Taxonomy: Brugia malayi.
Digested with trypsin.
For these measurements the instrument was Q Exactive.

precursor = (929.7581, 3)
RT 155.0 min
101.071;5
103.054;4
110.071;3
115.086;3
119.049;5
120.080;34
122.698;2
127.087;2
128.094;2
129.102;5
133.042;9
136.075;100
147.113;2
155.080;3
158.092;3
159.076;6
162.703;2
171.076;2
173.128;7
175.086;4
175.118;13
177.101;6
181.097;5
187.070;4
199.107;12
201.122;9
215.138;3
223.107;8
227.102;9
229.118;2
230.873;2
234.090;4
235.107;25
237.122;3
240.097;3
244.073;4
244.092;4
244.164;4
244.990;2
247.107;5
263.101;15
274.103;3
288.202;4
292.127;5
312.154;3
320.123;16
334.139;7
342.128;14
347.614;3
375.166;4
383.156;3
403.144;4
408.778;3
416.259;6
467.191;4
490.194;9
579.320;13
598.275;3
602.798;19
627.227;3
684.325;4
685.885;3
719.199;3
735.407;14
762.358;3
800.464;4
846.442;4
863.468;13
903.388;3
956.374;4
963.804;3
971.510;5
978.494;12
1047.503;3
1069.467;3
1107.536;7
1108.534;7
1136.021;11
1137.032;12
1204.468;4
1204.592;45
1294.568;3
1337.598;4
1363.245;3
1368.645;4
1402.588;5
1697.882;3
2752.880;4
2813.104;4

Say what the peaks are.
{"101.071": "imm. Q", "120.080": "imm. F", "133.042": "imm. C(cam)", "136.075": "imm. Y", "158.092": "y1-NH3+", "173.128": "int(IS-CO)", "175.118": "y1+", "199.107": "int(PE-CO)", "201.122": "int(IS)", "215.138": "int(TL)", "227.102": "int(PE)", "229.118": "int(LD)", "235.107": "a2+", "244.092": "int(DQ)", "263.101": "b2+", "288.202": "y2+", "292.127": "a3+", "320.123": "b3+", "342.128": "int(PED)", "375.166": "int(C[Carbamidomethyl]TL)", "416.259": "y3+", "467.191": "b4+", "490.194": "int(C[Carbamidomethyl]TLD)", "579.320": "y4+", "602.798": "y10++", "627.227": "b5+", "684.325": "y11++", "735.407": "y6+", "846.442": "y7-NH3+", "863.468": "y7+", "956.374": "b8+", "978.494": "y8+", "1069.467": "b9+", "1107.536": "y9+", "1108.534": "y9+ M+1", "1204.592": "y10+", "1402.588": "b12-H2O+"}

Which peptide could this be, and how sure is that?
{"DFGFC[Carbamidomethyl]TLDISYTYPEDQGVYQLR": 0.99}

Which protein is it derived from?
Prion-like-, putative (Bma-ketn-1, A0A4E9FQM8), residues 3045 to 3067.

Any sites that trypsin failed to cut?
No missed cleavages.